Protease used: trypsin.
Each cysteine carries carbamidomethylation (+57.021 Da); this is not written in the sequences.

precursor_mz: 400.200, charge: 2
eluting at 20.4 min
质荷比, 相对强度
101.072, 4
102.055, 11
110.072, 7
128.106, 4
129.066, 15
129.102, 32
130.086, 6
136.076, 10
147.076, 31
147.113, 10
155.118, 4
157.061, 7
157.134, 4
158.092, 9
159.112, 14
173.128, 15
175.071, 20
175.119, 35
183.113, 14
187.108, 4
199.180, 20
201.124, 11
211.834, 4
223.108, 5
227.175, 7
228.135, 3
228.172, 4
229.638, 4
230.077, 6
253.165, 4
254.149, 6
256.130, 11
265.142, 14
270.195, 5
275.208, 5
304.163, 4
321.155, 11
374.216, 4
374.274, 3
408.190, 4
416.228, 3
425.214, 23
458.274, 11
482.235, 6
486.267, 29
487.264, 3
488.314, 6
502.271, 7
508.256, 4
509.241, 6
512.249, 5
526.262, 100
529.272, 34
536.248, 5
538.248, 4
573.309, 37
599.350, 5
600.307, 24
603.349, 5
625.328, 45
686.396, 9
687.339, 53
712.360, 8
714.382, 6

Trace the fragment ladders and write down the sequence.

For the precursor at m/z 400.200 in charge state 2+, the neutral mass is 798.385 Da.

In the y series, reading runs from the C-terminus and begins at water plus a proton (19.018):
y1 175.119: +156.101 = R
y3 425.214: +250.095 = a mass that would fit S + Y
y4 526.262: +101.048 = T
y5 625.328: +99.066 = V
y6 712.360: +87.032 = S
Remaining mass between the last y ion and MH+: 87.03 = S

Reading, N- to C-terminus: SSVT[250.095 Da]R (unresolved stretches are given as masses).

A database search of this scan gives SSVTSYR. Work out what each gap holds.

Gap 250.095 -> SY (250.095)
Total: 798.387 Da calculated, 798.385 Da from the precursor.

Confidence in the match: very strong
Labelled peaks:
imm Y 136.076
a(2) 147.076
b(2)-H2O 157.061
y(1)-NH3 158.092
b(2) 175.071
y(1) 175.119
b(3)-H2O 256.130
y(5)-H2O++ 304.163
y(2)-NH3 321.155
y(3)-NH3 408.190
y(3) 425.214
y(4)-H2O 508.256
y(4) 526.262
y(5) 625.328
y(6) 712.360